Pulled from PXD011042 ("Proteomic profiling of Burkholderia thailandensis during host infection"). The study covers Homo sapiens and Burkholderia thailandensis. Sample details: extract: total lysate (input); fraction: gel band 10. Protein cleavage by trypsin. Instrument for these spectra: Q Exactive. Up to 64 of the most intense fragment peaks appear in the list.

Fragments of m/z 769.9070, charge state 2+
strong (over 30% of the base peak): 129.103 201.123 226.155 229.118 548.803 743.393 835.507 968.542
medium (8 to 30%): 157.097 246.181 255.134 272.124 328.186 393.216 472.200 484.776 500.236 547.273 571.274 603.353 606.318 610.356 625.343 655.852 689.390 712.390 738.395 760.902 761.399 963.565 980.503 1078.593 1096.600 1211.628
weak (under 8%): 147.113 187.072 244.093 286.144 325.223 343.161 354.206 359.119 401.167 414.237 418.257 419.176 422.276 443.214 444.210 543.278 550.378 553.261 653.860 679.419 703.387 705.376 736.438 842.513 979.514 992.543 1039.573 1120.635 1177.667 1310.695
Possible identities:
1. DLVDGAPKPVKEGVD (99%)
Formula: C67H111N17O24
Error: +0.4 ppm
Share of listed intensity explained: 78%
Backbone bonds with an ion: 12 of 14
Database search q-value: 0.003
Species: Burkholderia thailandensis
Neutral mass: 1537.799 Da
Order not fixed by the main ion series: P7-K8, P9-V10
Peak labels:
m/z 419.176: y4
m/z 547.273: y5
m/z 743.393: y7
m/z 968.542: y9
m/z 484.776: y9 2+
m/z 1039.573: y10
m/z 1096.600: y11
m/z 548.803: y11 2+
m/z 1211.628: y12
m/z 606.318: y12 2+
m/z 1310.695: y13
m/z 655.852: y13 2+
m/z 712.390: y14 2+
m/z 229.118: b2
m/z 328.186: b3
m/z 443.214: b4
m/z 500.236: b5
m/z 571.274: b6
m/z 992.543: b10
m/z 1120.635: b11
m/z 625.343: b12 2+
m/z 653.860: b13 2+
m/z 703.387: b14 2+
m/z 272.124: y3-H2O
m/z 401.167: y4-H2O
m/z 1078.593: y11-H2O
m/z 553.261: b6-H2O
m/z 201.123: a2
m/z 543.278: a6
m/z 760.902: precursor-H2O 2+
m/z 761.399: precursor-NH3 2+
m/z 129.103: int GV-CO
m/z 157.097: int GV
m/z 187.072: int EG
m/z 226.155: int PK
m/z 244.093: int DGA
m/z 325.223: int KPV
m/z 343.161: int VDGA
m/z 414.237: int VKEG
m/z 422.276: int PKPV
m/z 610.356: int PVKEGV